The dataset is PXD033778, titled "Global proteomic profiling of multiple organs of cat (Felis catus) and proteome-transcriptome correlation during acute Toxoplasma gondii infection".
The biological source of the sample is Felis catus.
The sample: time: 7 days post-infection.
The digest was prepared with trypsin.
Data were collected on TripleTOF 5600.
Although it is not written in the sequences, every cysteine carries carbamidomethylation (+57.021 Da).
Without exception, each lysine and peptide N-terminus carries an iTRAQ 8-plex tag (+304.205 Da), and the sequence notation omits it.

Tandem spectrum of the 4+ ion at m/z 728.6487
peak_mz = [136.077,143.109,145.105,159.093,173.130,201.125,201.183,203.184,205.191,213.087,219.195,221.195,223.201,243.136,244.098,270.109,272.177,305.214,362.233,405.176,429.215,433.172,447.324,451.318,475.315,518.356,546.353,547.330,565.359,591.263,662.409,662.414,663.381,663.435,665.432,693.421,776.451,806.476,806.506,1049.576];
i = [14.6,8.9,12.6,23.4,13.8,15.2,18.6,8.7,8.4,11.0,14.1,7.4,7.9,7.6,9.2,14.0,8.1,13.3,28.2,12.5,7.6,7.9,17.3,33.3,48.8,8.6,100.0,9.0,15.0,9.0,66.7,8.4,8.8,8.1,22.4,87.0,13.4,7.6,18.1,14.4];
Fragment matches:
- 451.318: y1
- 565.359: y2
- 662.414: y3
- 776.451: y4
- 362.233: b1
- 475.315: b2
- 546.353: b3
- 693.421: b4
- 806.506: b5
- 1049.576: b7
- 447.324: a2
- 518.356: a3
- 213.087: int. DP
- 270.109: int. PDG
- 429.215: int. WIE
- 433.172: int. PDGY
- 136.077: immonium Y
- 159.093: immonium W
- 305.214: cleaved tag
Ranked matches:
  GLAFIQDPDGYWIEILNPNK (prob. 0.99)
Chemical formula: C122[13C]14H207N31[15N]2O37 | Theoretical neutral mass: 2910.5741 Da | Precursor mass error: -2.9 ppm | Explained intensity: 63% | Bond coverage: 10 of 19 | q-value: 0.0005 | Neutral mass: 2910.566 Da | Residues the ladder does not order: Q6-D7, P8-L16